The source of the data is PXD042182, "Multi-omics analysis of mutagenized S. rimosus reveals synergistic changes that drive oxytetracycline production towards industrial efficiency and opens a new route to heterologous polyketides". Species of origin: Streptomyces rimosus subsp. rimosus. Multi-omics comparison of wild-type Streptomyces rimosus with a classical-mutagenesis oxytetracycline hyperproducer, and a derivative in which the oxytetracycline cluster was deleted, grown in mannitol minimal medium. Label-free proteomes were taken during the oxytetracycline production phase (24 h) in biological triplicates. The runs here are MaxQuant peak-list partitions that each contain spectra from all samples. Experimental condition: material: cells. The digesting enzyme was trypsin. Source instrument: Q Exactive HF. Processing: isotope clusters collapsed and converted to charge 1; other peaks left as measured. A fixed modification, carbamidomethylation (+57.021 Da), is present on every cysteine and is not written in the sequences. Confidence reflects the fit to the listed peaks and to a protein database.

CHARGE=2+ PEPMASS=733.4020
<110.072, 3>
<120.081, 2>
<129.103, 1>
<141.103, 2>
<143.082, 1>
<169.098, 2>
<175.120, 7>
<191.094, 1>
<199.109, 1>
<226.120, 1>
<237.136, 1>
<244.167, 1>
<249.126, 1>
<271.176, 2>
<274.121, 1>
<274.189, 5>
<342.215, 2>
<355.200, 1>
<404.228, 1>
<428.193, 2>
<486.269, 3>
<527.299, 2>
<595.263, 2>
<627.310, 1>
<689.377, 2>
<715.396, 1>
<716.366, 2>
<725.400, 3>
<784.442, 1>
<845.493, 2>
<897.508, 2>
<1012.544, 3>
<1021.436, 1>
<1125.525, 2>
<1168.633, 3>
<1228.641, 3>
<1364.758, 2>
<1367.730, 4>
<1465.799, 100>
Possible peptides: {"TPVGVDIEKPASPR": "highly likely"}
Elemental formula: C64H108N18O21 | Monoisotopic mass: 1464.7936 Da | Mass error: -2.9 ppm | Intensity explained: 69% | Cleavages seen: 9 of 13 | Source protein: 4'-phosphopantetheinyl transferase sfp (sfp1, A0ABY3YVD2) | Location: 147-160 | Species: Streptomyces rimosus | Precursor neutral mass: 1464.789 Da
Fragment matches:
mz,ion
175.120,y1
527.299,y5
784.442,y7
897.508,y8
1012.544,y9
1168.633,y11
1364.758,y13
199.109,b2
355.200,b4
1465.799,parent